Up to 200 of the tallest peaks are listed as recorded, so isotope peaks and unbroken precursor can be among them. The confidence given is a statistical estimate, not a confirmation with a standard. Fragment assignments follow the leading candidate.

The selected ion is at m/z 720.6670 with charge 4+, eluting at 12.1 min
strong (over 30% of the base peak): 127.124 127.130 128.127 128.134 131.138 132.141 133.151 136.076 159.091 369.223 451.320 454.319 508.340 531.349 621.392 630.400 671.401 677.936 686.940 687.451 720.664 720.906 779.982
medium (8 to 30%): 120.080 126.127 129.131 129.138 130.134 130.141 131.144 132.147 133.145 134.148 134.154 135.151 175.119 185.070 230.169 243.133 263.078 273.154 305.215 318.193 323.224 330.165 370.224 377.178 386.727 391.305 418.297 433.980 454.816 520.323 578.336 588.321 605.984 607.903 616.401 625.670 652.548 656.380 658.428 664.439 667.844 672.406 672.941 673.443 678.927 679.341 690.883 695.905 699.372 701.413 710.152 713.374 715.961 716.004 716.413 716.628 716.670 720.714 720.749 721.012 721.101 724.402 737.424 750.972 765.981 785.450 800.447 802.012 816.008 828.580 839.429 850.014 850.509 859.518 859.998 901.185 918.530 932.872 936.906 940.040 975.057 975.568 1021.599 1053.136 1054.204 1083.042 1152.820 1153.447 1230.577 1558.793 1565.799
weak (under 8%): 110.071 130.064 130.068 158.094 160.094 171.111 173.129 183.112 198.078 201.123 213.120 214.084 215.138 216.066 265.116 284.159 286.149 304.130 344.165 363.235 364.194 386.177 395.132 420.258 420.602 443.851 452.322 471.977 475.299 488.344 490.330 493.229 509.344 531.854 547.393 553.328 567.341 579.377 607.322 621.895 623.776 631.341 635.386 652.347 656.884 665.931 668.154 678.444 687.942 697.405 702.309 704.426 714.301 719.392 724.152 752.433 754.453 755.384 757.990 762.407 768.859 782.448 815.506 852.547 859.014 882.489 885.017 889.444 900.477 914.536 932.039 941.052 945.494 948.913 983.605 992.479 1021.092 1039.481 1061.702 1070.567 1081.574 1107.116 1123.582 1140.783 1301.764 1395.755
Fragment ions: [(126.127, "reporter"), (127.124, "reporter"), (127.130, "reporter"), (128.127, "reporter"), (128.134, "reporter"), (129.131, "reporter"), (129.138, "reporter"), (130.134, "reporter"), (130.141, "reporter"), (131.138, "reporter"), (131.144, "reporter"), (132.141, "reporter"), (132.147, "reporter"), (133.145, "reporter"), (133.151, "reporter"), (134.148, "reporter"), (134.154, "reporter"), (135.151, "reporter"), (136.076, "immonium Y"), (159.091, "immonium W"), (160.094, "immonium W+i"), (173.129, "int SL-28"), (183.112, "int SL-18"), (201.123, "int SL"), (215.138, "int TL"), (243.133, "int LE"), (305.215, "tag ion"), (330.165, "int SLE"), (451.320, "y_1"), (452.322, "y_1+i"), (454.319, "b_3^2"), (490.330, "y_2-18"), (493.229, "int YSLE"), (508.340, "y_2"), (509.344, "y_2+i"), (531.349, "b_5^2"), (531.854, "b_5^2+i"), (621.392, "b_7-18^2"), (621.895, "b_7-18^2+i"), (630.400, "b_7^2"), (652.347, "y_9-18^2"), (671.401, "y_3"), (672.406, "y_3+i"), (677.936, "b_8-18^2"), (678.444, "b_8-18^2+i"), (686.940, "b_8^2"), (716.413, "p-17^4"), (716.670, "p-17^4+i"), (720.664, "p^4"), (779.982, "b_9^2"), (800.447, "y_4"), (815.506, "b_10^2"), (850.014, "b_11-18^2"), (850.509, "b_11-18^2+i"), (859.014, "b_11^2"), (859.518, "b_11^2+i"), (932.039, "b_12-17^2"), (975.057, "b_13-18^2"), (975.568, "b_13-18^2+i"), (1061.702, "b_5")]
Sequence: (tmtpro)-GK(tmtpro)LPGPTLWASYSLEYGK(tmtpro) (firm)
Modifications: a TMTpro tag on the N-terminus, a TMTpro tag on K2 and a TMTpro tag on K18
Chemical formula: C117[13C]21H214N24[15N]6O35
Monoisotopic mass: 2878.6415 Da
Error: -0.9 ppm
Share of listed intensity explained: 52%
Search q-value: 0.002
Protein's organism: Homo sapiens
Observed mass: 2878.639 Da

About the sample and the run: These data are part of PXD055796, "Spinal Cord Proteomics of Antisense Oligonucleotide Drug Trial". Organism: Homo sapiens. Sample details: run type: fraction series; material: spinal cord tissue; extract: high-pH reversed-phase peptide fraction; fraction: 43. Digestion of the proteins employed trypsin. Fragmentation: HCD; instrument: Orbitrap Astral.